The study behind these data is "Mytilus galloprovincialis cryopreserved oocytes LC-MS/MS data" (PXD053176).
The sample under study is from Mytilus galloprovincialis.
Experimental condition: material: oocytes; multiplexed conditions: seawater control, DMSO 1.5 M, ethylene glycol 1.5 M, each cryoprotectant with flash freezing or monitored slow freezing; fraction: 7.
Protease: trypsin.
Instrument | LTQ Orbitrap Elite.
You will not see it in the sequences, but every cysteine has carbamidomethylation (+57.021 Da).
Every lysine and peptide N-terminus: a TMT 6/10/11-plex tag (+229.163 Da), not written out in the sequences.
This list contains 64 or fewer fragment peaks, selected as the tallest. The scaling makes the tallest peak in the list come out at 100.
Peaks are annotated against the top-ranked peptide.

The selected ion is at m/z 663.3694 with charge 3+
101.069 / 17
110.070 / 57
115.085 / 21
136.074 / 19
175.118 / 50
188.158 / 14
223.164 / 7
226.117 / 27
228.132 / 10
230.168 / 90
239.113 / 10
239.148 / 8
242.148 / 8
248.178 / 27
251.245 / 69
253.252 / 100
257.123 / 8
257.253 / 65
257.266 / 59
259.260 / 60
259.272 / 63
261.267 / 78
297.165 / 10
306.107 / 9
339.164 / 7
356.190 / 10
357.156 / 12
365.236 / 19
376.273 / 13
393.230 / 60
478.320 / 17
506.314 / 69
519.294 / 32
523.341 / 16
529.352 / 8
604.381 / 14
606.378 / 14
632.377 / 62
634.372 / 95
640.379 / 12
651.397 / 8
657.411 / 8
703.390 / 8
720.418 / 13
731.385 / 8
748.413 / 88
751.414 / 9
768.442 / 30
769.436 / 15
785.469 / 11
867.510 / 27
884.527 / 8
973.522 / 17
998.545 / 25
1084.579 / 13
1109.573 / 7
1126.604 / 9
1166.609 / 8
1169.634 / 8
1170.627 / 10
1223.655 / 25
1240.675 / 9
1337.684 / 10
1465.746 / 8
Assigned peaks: 175.118 (y1 +R); 529.352 (y4 +VVR); 657.411 (y5 +Q); 785.469 (y6 +Q); 884.527 (y7 +V); 1240.675 (y10 +PQM); 393.230 (b1 +Y); 506.314 (b2 +I); 634.372 (b3 +Q); 748.413 (b4 +N); 973.522 (b6 +PQ); 640.379 (y5-NH3); 768.442 (y6-NH3); 867.510 (y7-NH3); 998.545 (y8-NH3); 1126.604 (y9-NH3); 1223.655 (y10-NH3); 1465.746 (y12-NH3); 731.385 (b4-NH3); 365.236 (a1); 478.320 (a2); 606.378 (a3); 720.418 (a4); 356.190 (int. IQN); 357.156 (int. PQM); 101.069 (immonium Q); 136.074 (immonium Y); 230.168 (whole tag)
Peptide: YIQNPQMVQQVVRR, very high, 99%
Modified residues: only the fixed ones
Elemental formula: C84[13C]4H147N26[15N]O23S
Theoretical neutral mass: 1987.0988 Da
Error: -6.3 ppm
Matched intensity: 45%
Backbone bonds with an ion: 10 of 13
From protein: Uncharacterized protein (MGAL_10B016697, A0A8B6FPE6)
Precursor neutral mass: 1987.086 Da
Stretches of unproven order: P5-Q6, V11-R13